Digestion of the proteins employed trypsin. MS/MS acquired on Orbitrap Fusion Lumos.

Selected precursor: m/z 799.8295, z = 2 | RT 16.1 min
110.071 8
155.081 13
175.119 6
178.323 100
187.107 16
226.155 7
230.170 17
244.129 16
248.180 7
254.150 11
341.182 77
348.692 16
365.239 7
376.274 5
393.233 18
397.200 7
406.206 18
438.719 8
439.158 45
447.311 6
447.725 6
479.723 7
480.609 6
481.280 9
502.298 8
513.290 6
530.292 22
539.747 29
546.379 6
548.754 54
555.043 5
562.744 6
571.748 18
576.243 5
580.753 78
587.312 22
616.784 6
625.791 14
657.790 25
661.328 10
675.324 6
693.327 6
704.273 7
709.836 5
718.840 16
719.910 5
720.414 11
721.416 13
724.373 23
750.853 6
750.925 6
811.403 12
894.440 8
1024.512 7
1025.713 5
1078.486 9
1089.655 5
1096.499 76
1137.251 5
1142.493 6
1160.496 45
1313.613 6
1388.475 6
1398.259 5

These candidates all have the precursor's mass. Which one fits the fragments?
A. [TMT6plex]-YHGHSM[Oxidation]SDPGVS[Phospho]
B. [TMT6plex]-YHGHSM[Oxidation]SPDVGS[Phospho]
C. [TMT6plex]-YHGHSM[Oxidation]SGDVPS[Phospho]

(A)

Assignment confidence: 99%
Peaks accounted for: imm H (110.071) | int. PG (155.081) | y2-H3PO4 (187.107) | intact tag (230.170) | y3-H3PO4 (244.129) | int. PGV (254.150) | y4-H3PO4 (341.182) | a1 (365.239) | b1 (393.233) | y4 (439.158) | b6²⁺ (479.723) | a2 (502.298) | b2 (530.292) | b8-H2O²⁺ (571.748) | b8²⁺ (580.753) | b3 (587.312) | b10²⁺ (657.790) | b4 (724.373) | b5 (811.403) | b6-CH4SO (894.440) | b8-CH4SO (1096.499) | b8-H2O (1142.493) | b8 (1160.496)